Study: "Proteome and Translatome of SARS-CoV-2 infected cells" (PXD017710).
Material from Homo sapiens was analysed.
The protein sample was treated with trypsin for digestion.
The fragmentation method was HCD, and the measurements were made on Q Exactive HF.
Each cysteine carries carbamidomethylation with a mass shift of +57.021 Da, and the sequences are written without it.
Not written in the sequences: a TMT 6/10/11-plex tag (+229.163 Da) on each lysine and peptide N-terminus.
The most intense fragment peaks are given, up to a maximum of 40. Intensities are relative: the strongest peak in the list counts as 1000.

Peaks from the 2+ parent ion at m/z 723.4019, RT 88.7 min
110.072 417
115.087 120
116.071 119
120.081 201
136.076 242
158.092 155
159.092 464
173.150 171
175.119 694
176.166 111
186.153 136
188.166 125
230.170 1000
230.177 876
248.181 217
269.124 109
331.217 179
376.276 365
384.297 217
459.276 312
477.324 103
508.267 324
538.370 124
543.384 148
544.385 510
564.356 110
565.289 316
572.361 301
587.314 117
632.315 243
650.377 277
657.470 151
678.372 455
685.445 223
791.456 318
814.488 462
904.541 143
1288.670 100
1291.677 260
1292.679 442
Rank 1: TQILEWAAER
Match probability: 0.99
Also possible: none found
Modified residues: only the fixed ones; Formula: C62[13C]4H105N16[15N]O19; Theoretical neutral mass: 1444.7877 Da; Matched intensity: 36%; Species: Homo sapiens
Fragment annotation:
158.092  y1-NH3
159.092  imm. W
175.119  y1
230.170  tag ion
331.217  b1
459.276  b2
572.361  b3
632.315  y5
685.445  b4
814.488  b5